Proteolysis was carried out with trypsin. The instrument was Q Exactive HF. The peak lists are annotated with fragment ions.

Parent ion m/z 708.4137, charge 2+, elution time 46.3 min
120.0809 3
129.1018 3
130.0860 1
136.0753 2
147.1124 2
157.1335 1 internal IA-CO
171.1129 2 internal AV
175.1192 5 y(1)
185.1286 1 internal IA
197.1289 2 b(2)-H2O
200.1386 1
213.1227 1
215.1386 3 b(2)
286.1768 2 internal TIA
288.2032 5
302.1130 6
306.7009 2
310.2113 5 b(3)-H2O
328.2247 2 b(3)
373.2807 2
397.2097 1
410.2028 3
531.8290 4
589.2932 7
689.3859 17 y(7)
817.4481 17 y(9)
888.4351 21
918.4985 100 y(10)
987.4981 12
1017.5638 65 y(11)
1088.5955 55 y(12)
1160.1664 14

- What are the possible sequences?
  LTIAVTGATGLVGSR
Confidence in the match: 99%
Alternatives: none close

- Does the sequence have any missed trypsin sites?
  No missed cleavages.

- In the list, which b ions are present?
  b2 and b3.

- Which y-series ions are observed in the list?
  y1, y7, y9, y10, y11 and y12.

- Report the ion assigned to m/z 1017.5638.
  At m/z 1017.5638 the ion is y(11), which denotes the last 11 residues (VTGATGLVGSR), charge 1+.